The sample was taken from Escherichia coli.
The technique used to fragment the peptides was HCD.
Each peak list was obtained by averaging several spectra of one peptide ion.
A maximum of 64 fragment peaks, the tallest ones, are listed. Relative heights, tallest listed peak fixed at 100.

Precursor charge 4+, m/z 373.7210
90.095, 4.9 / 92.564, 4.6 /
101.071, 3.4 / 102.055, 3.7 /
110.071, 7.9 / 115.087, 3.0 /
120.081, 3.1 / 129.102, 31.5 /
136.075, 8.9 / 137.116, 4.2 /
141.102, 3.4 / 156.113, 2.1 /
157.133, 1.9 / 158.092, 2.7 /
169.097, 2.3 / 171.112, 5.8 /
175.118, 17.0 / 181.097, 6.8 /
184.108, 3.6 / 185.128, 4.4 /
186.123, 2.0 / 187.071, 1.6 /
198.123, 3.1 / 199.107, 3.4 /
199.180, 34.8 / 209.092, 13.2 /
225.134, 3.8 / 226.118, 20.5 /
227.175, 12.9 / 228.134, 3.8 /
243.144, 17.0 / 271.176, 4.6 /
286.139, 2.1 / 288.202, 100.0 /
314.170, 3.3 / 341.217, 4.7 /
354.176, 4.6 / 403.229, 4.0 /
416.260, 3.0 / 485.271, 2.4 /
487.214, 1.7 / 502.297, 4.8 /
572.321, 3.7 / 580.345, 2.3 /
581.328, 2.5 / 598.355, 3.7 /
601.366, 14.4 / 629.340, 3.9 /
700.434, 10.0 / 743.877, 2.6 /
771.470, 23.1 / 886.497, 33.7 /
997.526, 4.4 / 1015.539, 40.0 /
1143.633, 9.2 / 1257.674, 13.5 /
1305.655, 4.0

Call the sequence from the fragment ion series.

With m/z 373.7210 and charge 4+, the precursor has a neutral mass of 1490.855 Da.

y ions: C-terminus first, starting mass water plus a proton (19.018):
y1 175.118: +156.100 = R
y2 288.202: +113.084 = L/I
y3 403.229: +115.027 = D
y4 502.297: +99.068 = V
y5 601.366: +99.069 = V
y6 700.434: +99.068 = V
y7 771.470: +71.036 = A
y8 886.497: +115.027 = D
y9 1015.539: +129.042 = E
Last y ion to MH+: 476.32 = an unassigned stretch

From a start of one proton (1.007), the b ions read from the N-terminal end:
b2 227.175: +226.168 = maybe L/I + L/I
b3 341.217: +114.042 = N

b 341.217 plus y 1015.539 differs from the neutral mass plus two protons by 136.11 = K(+8.01)

Result: {226.168}NK[+8.0142]EDAVVVDLR, incomplete where a mass is shown. Each L may be isoleucine.

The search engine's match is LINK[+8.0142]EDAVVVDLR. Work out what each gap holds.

226.168 Da is LI, whose residues add up to 226.168.
Peptide mass: 1490.855 Da (calculated).

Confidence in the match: 0.99
What each peak is: {"E immonium": 102.055, "y1-NH3": 158.092, "internal AV": 171.112, "y1": 175.118, "internal DA": 187.071, "a2": 199.180, "b2": 227.175, "internal IN": 228.134, "y2-NH3": 271.176, "internal DAV": 286.139, "y2": 288.202, "internal VVD": 314.170, "b3": 341.217, "y3": 403.229, "y4-NH3": 485.271, "y4": 502.297, "y5": 601.366, "y6": 700.434, "y7": 771.470, "y8": 886.497, "y9-H2O": 997.526, "y9": 1015.539}